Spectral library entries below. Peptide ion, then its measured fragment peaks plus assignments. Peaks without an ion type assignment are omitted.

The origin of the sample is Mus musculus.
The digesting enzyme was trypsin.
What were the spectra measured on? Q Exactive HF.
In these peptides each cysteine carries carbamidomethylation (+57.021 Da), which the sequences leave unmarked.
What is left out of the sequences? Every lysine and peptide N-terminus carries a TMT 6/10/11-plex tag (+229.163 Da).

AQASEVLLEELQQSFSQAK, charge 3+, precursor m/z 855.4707
120.081; 24 <imm F>
198.087; 4 <int. QS-H2O>
199.181; 7 <int. LL-CO>
207.113; 4 <int. SF-CO>
215.139; 12 <int. LE-CO>
216.098; 6 <int. QS>
225.123; 6 <int. LE-H2O>
227.175; 6 <int. LL>
230.170; 78 <whole tag>
235.108; 5 <int. SF>
241.082; 9 <int. EE-H2O>
242.150; 8 <int. LQ>
243.134; 19 <int. LE>
257.124; 5 <int. QQ>
259.092; 13 <int. EE>
301.207; 10 <b1>
372.176; 9 <int. LEE>
376.276; 57 <y1>
429.266; 12 <b2>
447.313; 47 <y2>
500.303; 13 <b3>
558.345; 7 <y3-NH3>
569.325; 4 <b4-H2O>
575.372; 16 <y3>
587.335; 13 <b4>
662.404; 32 <y4>
688.383; 11 <a5>
698.367; 6 <b5-H2O>
716.377; 97 <b5>
787.452; 10 <a6>
809.472; 18 <y5>
815.446; 100 <b6>
896.503; 23 <y6>
900.534; 4 <a7>
928.530; 75 <b7>
1007.535; 5 <y7-NH3>
1024.561; 8 <y7>
1041.613; 15 <b8>
1170.657; 9 <b9>
1299.698; 9 <b10>
Confidence: 99%

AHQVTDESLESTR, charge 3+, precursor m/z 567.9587
158.093; 10 <y1-NH3>
171.077; 8 <int. ST-H2O>
173.129; 8 <int. VT-CO>
175.119; 26 <y1>
183.113; 7 <int. VT-H2O>
189.087; 10 <int. ST>
199.072; 9 <int. TD-H2O>
201.124; 8 <int. VT>
217.082; 14 <int. TD>
219.637; 18 <b2++>
230.170; 51 <whole tag>
243.134; 7 <int. LE>
245.077; 4 <int. DE>
259.140; 5 <y2-NH3>
273.213; 15 <a1>
276.167; 4 <y2>
283.666; 56 <b3++>
301.207; 55 <b1>
312.156; 5 <int. ESL-H2O>
314.098; 6 <int. DES-H2O>
330.166; 3 <int. ESL>
332.109; 4 <int. DES>
346.172; 5 <y3-NH3>
363.198; 17 <y3>
410.271; 26 <a2>
438.266; 100 <b2>
474.230; 2 <y4-H2O>
492.241; 12 <y4>
538.329; 8 <a3>
566.325; 27 <b3>
605.325; 6 <y5>
665.393; 2 <b4>
692.358; 18 <y6>
803.390; 7 <y7-H2O>
821.400; 15 <y7>
936.428; 6 <y8>
1037.476; 11 <y9>
Confidence: 99%

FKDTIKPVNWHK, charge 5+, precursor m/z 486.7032
120.081; 11 <imm F>
159.092; 57 <imm W>
169.134; 10 <int. PV-CO>
197.129; 6 <int. PV>
230.171; 94 <whole tag>
257.171; 30 <y2++>
311.171; 6 <int. PVN>
341.698; 9 <y3-NH3++>
359.249; 5 <y1-NH3>
376.276; 100 <y1>
425.266; 29 <b3++>
474.310; 36 <b6+++>
475.790; 21 <b4++>
506.662; 4 <b7+++>
513.336; 40 <y2>
532.332; 7 <b5++>
539.684; 9 <b8+++>
572.398; 5 <int. TIK>
577.698; 21 <b9+++>
710.962; 6 <b6++>
813.459; 3 <y4>
849.525; 3 <b3>
Confidence: 99%

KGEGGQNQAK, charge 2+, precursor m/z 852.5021
230.170; 100 <whole tag>
376.276; 35 <y1>
447.313; 23 <y2>
559.433; 11 <a1>
575.371; 5 <y3>
587.428; 23 <b1>
644.450; 8 <b2>
745.497; 13 <a3>
773.491; 13 <b3>
830.515; 3 <b4>
931.516; 18 <y7>
1015.592; 3 <b6>
1100.558; 3 <y9-NH3>
1117.581; 11 <y9>
1129.635; 13 <b7>
1257.694; 8 <b8>
1328.733; 3 <b9>
Confidence: 99%